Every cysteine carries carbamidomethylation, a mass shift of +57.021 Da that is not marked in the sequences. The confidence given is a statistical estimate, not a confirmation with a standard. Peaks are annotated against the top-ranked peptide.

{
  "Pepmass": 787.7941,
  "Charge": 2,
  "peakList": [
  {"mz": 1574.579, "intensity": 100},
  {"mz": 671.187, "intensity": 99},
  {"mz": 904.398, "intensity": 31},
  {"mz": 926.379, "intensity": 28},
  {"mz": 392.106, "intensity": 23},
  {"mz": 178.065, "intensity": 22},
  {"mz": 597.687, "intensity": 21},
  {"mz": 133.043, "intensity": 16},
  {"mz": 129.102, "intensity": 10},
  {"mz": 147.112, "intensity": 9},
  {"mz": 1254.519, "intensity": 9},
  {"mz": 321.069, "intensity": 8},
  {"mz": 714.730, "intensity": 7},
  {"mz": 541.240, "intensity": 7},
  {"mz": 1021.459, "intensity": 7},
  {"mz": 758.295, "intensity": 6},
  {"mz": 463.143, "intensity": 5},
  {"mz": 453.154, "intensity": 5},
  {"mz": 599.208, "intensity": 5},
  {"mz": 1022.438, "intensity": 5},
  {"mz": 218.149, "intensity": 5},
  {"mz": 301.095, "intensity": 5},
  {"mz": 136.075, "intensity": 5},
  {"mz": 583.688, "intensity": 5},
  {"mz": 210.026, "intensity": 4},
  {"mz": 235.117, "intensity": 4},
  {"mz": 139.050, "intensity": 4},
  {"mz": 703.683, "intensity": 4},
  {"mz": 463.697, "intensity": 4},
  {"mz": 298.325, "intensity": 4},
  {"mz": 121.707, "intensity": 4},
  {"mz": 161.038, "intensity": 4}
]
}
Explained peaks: 133.04 -> a1, 671.19 -> b5, 904.40 -> y7, 1574.58 -> precursor
Call: CM[Oxidation]M[Oxidation]DTDDEVRDR
ID confidence: possible, 55%

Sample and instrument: The origin of the sample is Homo sapiens. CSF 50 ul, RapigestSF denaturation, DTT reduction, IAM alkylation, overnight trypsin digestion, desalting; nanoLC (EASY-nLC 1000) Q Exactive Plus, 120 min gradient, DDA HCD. Recorded for this sample: material: cerebrospinal fluid. Enzyme: trypsin. Fragment peaks have been charge-reduced to 1+ wherever their charge could be determined.